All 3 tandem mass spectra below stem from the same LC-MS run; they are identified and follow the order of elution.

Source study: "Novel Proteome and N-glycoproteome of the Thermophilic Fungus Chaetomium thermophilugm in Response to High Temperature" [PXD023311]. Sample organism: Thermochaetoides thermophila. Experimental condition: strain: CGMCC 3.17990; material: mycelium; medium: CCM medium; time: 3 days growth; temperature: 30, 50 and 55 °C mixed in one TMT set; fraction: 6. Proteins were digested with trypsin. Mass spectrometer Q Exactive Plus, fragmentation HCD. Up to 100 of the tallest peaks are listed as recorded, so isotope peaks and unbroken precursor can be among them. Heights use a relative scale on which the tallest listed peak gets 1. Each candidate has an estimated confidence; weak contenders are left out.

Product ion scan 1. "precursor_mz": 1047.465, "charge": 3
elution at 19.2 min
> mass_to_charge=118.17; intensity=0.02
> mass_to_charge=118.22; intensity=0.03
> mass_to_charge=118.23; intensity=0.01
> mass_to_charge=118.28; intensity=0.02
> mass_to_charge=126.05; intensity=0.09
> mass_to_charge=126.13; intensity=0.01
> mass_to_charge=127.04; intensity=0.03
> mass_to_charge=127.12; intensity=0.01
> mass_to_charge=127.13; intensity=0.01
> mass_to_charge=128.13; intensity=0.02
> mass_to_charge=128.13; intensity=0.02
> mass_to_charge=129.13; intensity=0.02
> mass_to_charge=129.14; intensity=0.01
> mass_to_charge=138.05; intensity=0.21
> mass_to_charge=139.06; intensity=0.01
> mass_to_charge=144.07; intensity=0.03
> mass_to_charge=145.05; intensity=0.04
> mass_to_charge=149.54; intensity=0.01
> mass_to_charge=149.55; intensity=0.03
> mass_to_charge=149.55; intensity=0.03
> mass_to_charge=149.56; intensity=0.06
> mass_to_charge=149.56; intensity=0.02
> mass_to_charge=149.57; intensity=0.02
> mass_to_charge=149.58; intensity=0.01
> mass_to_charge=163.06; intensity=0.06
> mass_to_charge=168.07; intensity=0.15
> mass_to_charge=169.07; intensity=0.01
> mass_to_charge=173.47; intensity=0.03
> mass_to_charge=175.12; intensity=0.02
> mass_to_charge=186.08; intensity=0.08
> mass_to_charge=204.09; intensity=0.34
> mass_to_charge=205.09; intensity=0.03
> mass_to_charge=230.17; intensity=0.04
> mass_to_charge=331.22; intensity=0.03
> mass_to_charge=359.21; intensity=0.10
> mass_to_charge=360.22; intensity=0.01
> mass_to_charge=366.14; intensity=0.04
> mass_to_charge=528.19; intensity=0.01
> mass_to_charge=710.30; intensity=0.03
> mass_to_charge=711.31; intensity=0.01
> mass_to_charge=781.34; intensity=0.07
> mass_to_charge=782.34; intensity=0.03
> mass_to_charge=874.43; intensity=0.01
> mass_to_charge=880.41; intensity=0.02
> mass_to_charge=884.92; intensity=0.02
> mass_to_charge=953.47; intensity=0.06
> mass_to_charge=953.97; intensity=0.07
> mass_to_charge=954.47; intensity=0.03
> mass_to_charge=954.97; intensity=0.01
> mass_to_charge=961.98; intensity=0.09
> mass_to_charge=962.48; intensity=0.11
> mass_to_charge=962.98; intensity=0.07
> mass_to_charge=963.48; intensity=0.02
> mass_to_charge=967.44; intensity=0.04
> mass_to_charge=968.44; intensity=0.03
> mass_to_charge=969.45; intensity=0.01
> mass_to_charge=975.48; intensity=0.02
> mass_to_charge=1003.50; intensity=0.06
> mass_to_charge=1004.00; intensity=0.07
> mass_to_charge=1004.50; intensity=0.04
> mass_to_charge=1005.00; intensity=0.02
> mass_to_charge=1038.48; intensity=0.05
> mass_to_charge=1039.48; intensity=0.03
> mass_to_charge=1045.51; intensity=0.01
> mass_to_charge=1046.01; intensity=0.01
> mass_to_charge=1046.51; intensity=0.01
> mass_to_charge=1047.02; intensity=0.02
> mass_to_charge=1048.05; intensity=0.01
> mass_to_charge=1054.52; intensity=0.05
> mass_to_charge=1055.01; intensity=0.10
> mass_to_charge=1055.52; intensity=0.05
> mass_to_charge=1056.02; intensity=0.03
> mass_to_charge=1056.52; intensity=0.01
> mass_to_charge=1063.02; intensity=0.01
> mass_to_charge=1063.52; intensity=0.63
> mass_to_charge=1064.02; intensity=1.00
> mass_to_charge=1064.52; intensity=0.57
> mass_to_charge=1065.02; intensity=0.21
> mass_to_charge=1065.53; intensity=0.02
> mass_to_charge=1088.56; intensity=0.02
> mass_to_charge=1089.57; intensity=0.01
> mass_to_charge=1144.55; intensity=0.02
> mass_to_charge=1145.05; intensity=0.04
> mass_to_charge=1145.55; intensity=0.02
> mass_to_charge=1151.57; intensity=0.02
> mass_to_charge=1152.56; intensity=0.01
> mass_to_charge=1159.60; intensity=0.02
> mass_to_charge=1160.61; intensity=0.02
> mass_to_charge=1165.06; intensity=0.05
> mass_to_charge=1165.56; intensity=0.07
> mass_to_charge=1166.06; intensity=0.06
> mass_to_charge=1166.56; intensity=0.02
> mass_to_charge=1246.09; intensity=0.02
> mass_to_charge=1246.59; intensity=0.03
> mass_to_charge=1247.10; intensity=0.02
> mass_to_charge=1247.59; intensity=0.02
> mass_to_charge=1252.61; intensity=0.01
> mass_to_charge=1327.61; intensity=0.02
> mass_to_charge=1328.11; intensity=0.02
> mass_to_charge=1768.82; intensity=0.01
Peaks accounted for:
| m/z | ion |
|---|---|
| 1064.02 | Y1^2 M+1 |
| 1063.52 | Y1^2 |
| 1064.52 | Y1^2 M+2 |
| 204.09 | oxonium HexNAc |
| 1065.02 | Y1^2 M+3 |
| 138.05 | oxonium HexNAc fragment |
| 168.07 | oxonium HexNAc-2H2O |
| 962.48 | Y0^2 M+1 |
| 359.21 | b1 |
| 961.98 | Y0^2 |
| 186.08 | oxonium HexNAc-H2O |
| 1165.56 | Y2^2 M+1 |
| 781.34 | y6 |
| 962.98 | Y0^2 M+2 |
| 1166.06 | Y2^2 M+2 |
| 1038.48 | y9 |
| 1165.06 | Y2^2 |
| 366.14 | oxonium HexHexNAc |
| 967.44 | y8 |
| 230.17 | tag ion |
| 1039.48 | y9 M+1 |
| 205.09 | oxonium HexNAc M+1 |
| 331.22 | a1 |
| 782.34 | y6 M+1 |
| 968.44 | y8 M+1 |
| 144.07 | oxonium HexNAc fragment |
| 710.30 | y5 |
| 1246.59 | Y3^2 M+1 |
| 963.48 | Y0^2 M+3 |
| 1246.09 | Y3^2 |
| 1166.56 | Y2^2 M+3 |
| 1151.57 | y10 |
| 880.41 | y7 |
| 128.13 | reporter ion |
| 1247.10 | Y3^2 M+2 |
| 128.13 | reporter ion |
| 129.13 | reporter ion |
| 175.12 | y1 |
| 1152.56 | y10 M+1 |
| 139.06 | oxonium HexNAc fragment M+1 |
| 1252.61 | y11 |
| 169.07 | oxonium HexNAc-2H2O M+1 |
| 360.22 | b1 M+1 |
| 969.45 | y8 M+2 |
| 126.13 | reporter ion |
| 711.31 | y5 M+1 |
| 127.12 | reporter ion |
| 129.14 | reporter ion |
| 528.19 | oxonium Hex2HexNAc |
| 127.13 | reporter ion |
Sequence: [+229.1629]-EPN[+1216.4229]TTLASVANC[+57.0215]NFR as its M+1 isotope, fairly high, 90%
Protein match: WSC domain-containing protein (CTHT_0037010, G0S7P0)
Taxon: Chaetomium thermophilum

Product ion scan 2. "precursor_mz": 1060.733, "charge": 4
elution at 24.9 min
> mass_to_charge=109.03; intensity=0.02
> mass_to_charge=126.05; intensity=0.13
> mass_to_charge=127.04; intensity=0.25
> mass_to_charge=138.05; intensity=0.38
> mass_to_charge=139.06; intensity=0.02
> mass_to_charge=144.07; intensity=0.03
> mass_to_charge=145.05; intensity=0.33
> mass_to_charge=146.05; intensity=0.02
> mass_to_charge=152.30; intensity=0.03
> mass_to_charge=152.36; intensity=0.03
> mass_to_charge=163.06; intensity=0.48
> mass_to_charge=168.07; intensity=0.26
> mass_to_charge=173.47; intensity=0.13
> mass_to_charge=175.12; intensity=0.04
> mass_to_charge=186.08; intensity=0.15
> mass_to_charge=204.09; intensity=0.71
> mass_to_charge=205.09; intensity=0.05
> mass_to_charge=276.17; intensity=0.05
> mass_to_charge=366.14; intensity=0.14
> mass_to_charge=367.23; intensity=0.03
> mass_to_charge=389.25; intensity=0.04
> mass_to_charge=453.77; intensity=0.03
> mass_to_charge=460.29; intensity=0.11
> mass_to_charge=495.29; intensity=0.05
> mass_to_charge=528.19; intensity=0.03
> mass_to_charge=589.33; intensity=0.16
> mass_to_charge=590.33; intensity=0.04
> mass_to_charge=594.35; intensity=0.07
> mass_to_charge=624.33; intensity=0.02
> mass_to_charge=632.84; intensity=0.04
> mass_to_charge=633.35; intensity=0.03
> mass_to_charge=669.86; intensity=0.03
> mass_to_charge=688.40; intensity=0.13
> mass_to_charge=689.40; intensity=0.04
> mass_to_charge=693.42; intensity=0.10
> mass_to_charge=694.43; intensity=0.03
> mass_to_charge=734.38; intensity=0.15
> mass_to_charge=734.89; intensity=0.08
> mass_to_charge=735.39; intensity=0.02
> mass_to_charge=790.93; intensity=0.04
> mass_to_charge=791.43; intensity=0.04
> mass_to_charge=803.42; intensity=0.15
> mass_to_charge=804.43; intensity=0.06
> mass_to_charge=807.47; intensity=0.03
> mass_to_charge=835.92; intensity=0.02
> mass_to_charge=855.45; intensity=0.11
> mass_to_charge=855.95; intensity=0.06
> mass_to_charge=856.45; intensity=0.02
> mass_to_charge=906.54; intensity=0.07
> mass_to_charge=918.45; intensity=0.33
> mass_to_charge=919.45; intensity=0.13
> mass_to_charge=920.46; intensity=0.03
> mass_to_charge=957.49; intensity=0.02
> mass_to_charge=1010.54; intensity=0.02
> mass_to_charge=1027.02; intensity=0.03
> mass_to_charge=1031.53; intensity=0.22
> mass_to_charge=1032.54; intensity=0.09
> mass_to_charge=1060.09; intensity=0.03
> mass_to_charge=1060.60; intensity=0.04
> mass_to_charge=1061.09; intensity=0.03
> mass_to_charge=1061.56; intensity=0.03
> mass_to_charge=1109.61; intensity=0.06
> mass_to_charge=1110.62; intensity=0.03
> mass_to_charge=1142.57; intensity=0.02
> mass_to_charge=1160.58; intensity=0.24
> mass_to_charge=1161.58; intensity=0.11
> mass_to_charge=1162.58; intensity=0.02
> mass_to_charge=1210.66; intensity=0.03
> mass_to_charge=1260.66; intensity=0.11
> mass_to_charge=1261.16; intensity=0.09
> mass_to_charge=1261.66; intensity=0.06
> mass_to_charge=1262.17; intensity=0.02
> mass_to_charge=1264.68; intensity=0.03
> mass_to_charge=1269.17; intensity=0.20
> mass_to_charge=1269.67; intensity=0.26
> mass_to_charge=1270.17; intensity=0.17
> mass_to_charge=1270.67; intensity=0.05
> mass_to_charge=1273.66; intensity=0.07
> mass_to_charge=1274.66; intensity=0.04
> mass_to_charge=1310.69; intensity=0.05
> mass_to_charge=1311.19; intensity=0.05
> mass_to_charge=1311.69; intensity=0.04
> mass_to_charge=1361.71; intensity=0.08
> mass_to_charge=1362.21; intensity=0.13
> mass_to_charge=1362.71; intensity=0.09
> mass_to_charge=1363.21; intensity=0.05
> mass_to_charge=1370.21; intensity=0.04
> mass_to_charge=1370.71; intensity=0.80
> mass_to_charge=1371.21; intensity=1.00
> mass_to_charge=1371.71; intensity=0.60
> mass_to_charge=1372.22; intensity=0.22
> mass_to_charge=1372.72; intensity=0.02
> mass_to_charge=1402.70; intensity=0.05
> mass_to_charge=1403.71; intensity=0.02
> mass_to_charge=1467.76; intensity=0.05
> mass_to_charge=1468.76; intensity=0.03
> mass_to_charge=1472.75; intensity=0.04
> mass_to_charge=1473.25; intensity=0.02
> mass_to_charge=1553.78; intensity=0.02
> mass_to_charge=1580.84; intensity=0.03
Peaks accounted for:
| m/z | ion |
|---|---|
| 1371.21 | Y1^2 M+1 |
| 1370.71 | Y1^2 |
| 204.09 | oxonium HexNAc |
| 1371.71 | Y1^2 M+2 |
| 138.05 | oxonium HexNAc fragment |
| 918.45 | y8 |
| 1269.67 | Y0^2 M+1 |
| 168.07 | oxonium HexNAc-2H2O |
| 1160.58 | y10 |
| 1372.22 | Y1^2 M+3 |
| 1031.53 | y9 |
| 1269.17 | Y0^2 |
| 1270.17 | Y0^2 M+2 |
| 589.33 | y5 |
| 803.42 | y7 |
| 186.08 | oxonium HexNAc-H2O |
| 366.14 | oxonium HexHexNAc |
| 688.40 | y6 |
| 919.45 | y8 M+1 |
| 1161.58 | y10 M+1 |
| 460.29 | y4 |
| 693.42 | b4 |
| 1032.54 | y9 M+1 |
| 1273.66 | y11 |
| 594.35 | b3 |
| 906.54 | b6 |
| 804.43 | y7 M+1 |
| 276.17 | y2 |
| 1270.67 | Y0^2 M+3 |
| 495.29 | b2 |
| 1402.70 | y12 |
| 205.09 | oxonium HexNAc M+1 |
| 689.40 | y6 M+1 |
| 632.84 | b9^2 |
| 1274.66 | y11 M+1 |
| 590.33 | y5 M+1 |
| 175.12 | y1 |
| 389.25 | y3 |
| 528.19 | oxonium Hex2HexNAc |
| 144.07 | oxonium HexNAc fragment |
| 367.23 | b1 |
| 633.35 | b9^2 M+1 |
| 453.77 | b6^2 |
| 694.43 | b4 M+1 |
| 807.47 | b5 |
| 920.46 | y8 M+2 |
| 1264.68 | b9 |
| 1142.57 | y10-18 |
| 1162.58 | y10 M+2 |
| 624.33 | b9-17^2 |
| 1403.71 | y12 M+1 |
| 139.06 | oxonium HexNAc fragment M+1 |
Sequence: [+229.1629]-HQVVN[+1702.5813]VTQEIEIDDVEALTR, fairly high, 90%
Protein match: Uncharacterized protein (CTHT_0003710, G0RZP6)
Taxon: Chaetomium thermophilum

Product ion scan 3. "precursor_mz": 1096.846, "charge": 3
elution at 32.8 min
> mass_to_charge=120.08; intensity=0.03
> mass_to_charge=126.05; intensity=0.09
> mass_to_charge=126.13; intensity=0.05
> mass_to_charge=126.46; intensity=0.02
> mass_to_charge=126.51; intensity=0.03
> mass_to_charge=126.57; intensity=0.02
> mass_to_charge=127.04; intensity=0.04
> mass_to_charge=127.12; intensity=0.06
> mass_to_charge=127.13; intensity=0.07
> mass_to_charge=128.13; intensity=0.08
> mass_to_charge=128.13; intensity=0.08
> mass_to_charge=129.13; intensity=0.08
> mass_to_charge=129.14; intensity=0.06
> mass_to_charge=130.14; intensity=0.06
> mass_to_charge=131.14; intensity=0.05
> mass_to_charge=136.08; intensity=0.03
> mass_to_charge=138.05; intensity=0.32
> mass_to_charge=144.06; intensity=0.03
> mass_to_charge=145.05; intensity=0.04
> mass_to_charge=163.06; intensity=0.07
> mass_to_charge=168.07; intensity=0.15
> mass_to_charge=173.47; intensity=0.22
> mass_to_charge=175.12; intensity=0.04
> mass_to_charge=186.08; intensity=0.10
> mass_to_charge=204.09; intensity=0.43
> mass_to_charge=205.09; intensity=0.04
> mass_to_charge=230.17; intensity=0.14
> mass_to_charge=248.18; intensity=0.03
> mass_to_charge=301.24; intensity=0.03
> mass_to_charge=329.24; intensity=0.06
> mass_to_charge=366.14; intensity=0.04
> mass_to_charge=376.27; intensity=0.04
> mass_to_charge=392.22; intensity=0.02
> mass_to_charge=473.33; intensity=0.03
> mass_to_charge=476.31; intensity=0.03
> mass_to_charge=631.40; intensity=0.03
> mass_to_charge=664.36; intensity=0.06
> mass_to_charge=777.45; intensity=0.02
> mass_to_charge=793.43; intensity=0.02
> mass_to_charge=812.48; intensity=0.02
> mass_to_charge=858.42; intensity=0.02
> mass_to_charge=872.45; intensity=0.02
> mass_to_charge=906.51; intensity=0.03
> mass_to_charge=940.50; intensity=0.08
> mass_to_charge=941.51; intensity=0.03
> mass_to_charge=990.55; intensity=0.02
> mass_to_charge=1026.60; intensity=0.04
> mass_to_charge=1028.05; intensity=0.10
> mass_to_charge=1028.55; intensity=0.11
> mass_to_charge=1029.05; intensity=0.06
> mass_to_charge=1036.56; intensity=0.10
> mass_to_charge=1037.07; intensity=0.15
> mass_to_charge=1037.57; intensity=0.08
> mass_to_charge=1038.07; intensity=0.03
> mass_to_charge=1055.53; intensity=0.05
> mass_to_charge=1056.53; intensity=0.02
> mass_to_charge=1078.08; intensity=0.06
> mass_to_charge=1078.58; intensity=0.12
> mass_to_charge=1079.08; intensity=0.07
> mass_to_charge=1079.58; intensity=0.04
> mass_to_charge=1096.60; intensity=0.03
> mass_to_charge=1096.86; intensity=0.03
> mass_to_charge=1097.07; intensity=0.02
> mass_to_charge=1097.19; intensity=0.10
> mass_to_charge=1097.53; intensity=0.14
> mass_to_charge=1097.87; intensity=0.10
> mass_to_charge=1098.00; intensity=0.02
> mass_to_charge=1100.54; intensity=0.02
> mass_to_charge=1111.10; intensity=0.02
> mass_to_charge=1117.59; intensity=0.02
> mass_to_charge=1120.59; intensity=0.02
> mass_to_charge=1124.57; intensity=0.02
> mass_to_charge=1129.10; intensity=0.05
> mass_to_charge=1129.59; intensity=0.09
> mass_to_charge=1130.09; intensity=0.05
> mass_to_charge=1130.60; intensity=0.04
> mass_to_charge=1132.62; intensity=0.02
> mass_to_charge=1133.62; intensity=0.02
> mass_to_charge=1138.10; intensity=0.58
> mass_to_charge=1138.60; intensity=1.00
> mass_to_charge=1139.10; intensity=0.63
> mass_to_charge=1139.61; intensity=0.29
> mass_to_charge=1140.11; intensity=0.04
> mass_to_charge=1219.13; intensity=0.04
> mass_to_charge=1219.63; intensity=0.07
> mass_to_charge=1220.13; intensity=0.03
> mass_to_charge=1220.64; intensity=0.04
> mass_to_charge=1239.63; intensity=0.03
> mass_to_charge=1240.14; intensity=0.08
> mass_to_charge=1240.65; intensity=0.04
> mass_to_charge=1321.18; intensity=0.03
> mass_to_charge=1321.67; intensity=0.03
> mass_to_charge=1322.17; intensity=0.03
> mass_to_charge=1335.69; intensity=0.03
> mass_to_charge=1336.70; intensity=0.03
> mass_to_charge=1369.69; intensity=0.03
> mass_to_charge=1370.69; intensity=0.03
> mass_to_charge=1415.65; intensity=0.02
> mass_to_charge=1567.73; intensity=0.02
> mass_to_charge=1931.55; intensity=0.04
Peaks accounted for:
| m/z | ion |
|---|---|
| 1138.60 | Y1^2 M+1 |
| 1139.10 | Y1^2 M+2 |
| 1138.10 | Y1^2 |
| 204.09 | oxonium HexNAc |
| 138.05 | oxonium HexNAc fragment |
| 1139.61 | Y1^2 M+3 |
| 168.07 | oxonium HexNAc-2H2O |
| 1037.07 | Y0^2 M+1 |
| 230.17 | tag ion |
| 186.08 | oxonium HexNAc-H2O |
| 1036.56 | Y0^2 |
| 129.13 | reporter ion |
| 128.13 | reporter ion |
| 940.50 | y8 |
| 128.13 | reporter ion |
| 1037.57 | Y0^2 M+2 |
| 127.13 | reporter ion |
| 329.24 | b1 |
| 127.12 | reporter ion |
| 129.14 | reporter ion |
| 130.14 | reporter ion |
| 664.36 | y6 |
| 131.14 | reporter ion |
| 1055.53 | y9 |
| 126.13 | reporter ion |
| 175.12 | y1 |
| 205.09 | oxonium HexNAc M+1 |
| 366.14 | oxonium HexHexNAc |
| 1370.69 | y12 M+1 |
| 301.24 | a1 |
| 144.06 | oxonium HexNAc fragment |
| 136.08 | Y immonium |
| 1369.69 | y12 |
| 476.31 | b2 |
| 1038.07 | Y0^2 M+3 |
| 120.08 | F immonium |
| 941.51 | y8 M+1 |
| 1239.63 | Y2^2 |
| 872.45 | y15^2 |
| 1133.62 | b8 M+1 |
| 777.45 | y7 |
| 1056.53 | y9 M+1 |
| 1132.62 | b8 |
Sequence: [+229.1629]-VFNISNLDYITSSTLR, glycosylated (about 1216 Da of glycan, composition uncertain), fairly high, 90%